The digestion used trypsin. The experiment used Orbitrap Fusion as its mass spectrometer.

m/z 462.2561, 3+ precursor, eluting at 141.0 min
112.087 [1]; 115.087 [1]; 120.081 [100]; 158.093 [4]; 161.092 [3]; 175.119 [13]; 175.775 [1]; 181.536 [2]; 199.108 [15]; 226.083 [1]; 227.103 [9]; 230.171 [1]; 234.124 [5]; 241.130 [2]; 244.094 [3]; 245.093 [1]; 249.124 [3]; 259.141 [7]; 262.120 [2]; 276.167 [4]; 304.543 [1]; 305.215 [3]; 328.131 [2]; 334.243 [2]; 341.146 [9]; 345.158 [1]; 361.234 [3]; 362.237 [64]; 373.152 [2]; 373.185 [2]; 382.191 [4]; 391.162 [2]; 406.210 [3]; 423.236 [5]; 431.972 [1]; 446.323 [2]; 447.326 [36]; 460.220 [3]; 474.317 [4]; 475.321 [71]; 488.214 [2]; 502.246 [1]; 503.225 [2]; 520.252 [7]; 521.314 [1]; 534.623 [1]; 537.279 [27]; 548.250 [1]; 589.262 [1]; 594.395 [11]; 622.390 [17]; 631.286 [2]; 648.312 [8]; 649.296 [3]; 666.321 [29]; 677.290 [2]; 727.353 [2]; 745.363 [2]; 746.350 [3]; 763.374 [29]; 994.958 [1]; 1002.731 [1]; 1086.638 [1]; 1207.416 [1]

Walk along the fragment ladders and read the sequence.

From precursor m/z 462.2561 and charge 3+, the neutral mass comes to 1383.746 Da.

y ladder, starting at 19.018 for water plus a proton, read from the C-terminus:
y1 175.119: +156.101 = R
y2 276.167: +101.048 = T
y3 423.236: +147.069 = F
y4 537.279: +114.043 = N
y5 666.321: +129.042 = E
y6 763.374: +97.053 = P
Going from the last y ion to the whole peptide (MH+): 621.38 = residues left unassigned

b ions: N-terminus first, starting mass one proton (1.007):
b1 362.237: +361.230 = G with the terminal +304.21
b2 475.321: +113.084 = L/I
b3 622.390: +147.069 = F

The matching sequence is [TMTpro]-GLFPENFTR, which has a calculated mass of 1383.747 Da. Telling L from I takes more than these masses.

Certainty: 0.99
Peak labels:
imm R-NH3 112.09
imm F 120.08
y1-NH3 158.09
y1 175.12
internal PE-CO 199.11
internal EN-H2O 226.08
internal PE 227.10
internal NF-CO 234.12
internal EN 244.09
internal FT 249.12
y2-NH3 259.14
internal NF 262.12
y2 276.17
tag ion 305.22
a1 334.24
internal PEN 341.15
b1 362.24
internal ENF-H2O 373.15
y6-H2O++ 373.19
y6++ 382.19
internal ENF 391.16
y3-NH3 406.21
y3 423.24
a2 447.33
b2 475.32
internal FPEN 488.21
y4-NH3 520.25
y4 537.28
internal PENFT 589.26
a3 594.40
b3 622.39
y5-H2O 648.31
y5-NH3 649.30
y5 666.32
y6-H2O 745.36
y6-NH3 746.35
y6 763.37